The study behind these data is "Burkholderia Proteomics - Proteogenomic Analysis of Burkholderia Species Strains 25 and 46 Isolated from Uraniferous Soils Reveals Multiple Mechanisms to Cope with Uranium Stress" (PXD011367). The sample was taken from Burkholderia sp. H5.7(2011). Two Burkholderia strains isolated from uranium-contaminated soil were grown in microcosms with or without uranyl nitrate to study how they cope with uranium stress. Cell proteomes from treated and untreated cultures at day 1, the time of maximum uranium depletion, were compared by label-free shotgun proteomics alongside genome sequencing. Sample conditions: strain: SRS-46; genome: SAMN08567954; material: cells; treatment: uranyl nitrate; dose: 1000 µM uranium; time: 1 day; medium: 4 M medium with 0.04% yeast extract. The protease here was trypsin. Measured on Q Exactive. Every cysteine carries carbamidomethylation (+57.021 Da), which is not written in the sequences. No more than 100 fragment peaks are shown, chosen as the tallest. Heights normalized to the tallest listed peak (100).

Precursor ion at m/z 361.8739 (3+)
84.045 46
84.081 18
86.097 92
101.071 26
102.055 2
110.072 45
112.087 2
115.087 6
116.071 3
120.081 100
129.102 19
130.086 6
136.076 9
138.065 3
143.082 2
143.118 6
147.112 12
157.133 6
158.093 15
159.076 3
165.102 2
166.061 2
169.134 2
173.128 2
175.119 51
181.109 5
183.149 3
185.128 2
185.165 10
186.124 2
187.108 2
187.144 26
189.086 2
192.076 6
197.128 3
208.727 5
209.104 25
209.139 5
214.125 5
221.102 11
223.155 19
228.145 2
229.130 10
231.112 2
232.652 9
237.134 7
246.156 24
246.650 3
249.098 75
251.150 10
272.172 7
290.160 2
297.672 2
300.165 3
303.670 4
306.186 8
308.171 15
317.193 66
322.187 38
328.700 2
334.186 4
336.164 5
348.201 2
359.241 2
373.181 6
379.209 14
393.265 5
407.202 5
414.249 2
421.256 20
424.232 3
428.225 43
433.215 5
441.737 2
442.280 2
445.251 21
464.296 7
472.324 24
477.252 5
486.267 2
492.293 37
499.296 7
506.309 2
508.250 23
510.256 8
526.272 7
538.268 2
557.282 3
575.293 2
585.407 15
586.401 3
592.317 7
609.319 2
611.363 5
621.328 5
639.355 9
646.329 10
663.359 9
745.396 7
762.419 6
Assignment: IAHVAFQAAR (very high)
Modifications: none | Calculated mass: 1082.5985 Da | Error: +1.3 ppm | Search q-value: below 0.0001 | Observed mass: 1082.600 Da | Order not fixed by the main ion series: I1-A2
Fragment ions: 120.08 imm(F), 86.10 imm(L/I), 317.19 y3, 175.12 y1, 84.05 imm(Q-NH3), 110.07 imm(H), 428.23 y4-NH3, 322.19 b3, 492.29 b5, 101.07 imm(Q), 209.10 int. AH, 246.16 y2, 445.25 y4, 421.26 b4, 308.17 int. AHV, 158.09 y1-NH3, 379.21 int. AHVA, 646.33 y6-NH3, 229.13 y2-NH3, 663.36 y6, 639.36 b6, 237.13 int. HV, 745.40 y7-NH3, 592.32 y5, 464.30 a5, 157.13 a2, 762.42 y7, 115.09 int. AA-CO, 209.14 int. HV-CO, 477.25 y9-NH3^2, 611.36 a6, 181.11 int. AH-CO, 300.17 y3-NH3, 246.65 b5^2, 441.74 y8-NH3^2, 112.09 imm(R-NH3), 185.13 b2, 575.29 y5-NH3, 228.15 y2-H2O, 143.08 int. AA